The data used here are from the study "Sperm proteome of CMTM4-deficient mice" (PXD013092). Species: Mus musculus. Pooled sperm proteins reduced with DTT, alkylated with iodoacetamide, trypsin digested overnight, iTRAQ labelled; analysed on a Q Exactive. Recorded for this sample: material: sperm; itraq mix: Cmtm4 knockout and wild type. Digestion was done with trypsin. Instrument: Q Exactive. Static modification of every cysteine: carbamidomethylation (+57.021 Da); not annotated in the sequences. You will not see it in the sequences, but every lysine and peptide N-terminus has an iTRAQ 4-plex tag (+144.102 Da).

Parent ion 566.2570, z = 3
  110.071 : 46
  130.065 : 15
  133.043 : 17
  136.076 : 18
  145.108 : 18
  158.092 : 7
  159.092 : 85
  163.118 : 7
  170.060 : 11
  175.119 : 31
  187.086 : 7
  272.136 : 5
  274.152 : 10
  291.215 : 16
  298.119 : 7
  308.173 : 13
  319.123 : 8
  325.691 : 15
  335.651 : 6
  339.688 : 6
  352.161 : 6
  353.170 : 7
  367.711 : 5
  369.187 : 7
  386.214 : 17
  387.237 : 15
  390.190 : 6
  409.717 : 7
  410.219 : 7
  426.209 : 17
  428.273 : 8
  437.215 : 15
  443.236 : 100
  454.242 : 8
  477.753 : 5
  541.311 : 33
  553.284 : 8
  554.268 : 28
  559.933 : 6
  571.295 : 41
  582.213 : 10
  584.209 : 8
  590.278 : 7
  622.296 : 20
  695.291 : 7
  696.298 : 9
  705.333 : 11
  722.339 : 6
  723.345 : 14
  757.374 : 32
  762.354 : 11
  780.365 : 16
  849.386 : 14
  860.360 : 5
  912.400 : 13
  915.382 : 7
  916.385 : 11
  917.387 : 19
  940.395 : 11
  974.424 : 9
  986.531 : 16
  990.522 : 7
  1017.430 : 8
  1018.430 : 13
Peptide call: YEQGTGCWQGPNR
Estimated probability: 99%
Could also be: none close
PTMs: only the fixed ones
Chemical formula: C69[13C]3H105N22[15N]O23S
Calculated monoisotopic mass: 1695.7545 Da
Precursor mass error: -3.2 ppm
Backbone bonds with an ion: 10 of 12
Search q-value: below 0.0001
From protein: Glucosidase 2 subunit beta (Prkcsh, O08795)
Residues: 458-470
Measured neutral mass: 1695.749 Da
Stretches of unproven order: Q3-G4, P11-N12
Interpreted peaks: 133.043 [imm(C(cam))]; 136.076 [imm(Y)]; 145.108 [tag ion]; 158.092 [y1-NH3]; 159.092 [imm(W)]; 175.119 [y1]; 272.136 [y2-NH3]; 308.173 [b1]; 369.187 [y3-NH3]; 386.214 [y3]; 426.209 [y4-NH3]; 437.215 [b2]; 443.236 [y4]; 554.268 [y5-NH3]; 571.295 [y5]; 622.296 [b4]; 705.333 [b5-H2O]; 723.345 [b5]; 757.374 [y6]; 762.354 [b6-H2O]; 780.365 [b6]; 912.400 [a7]; 940.395 [b7]; 974.424 [y8]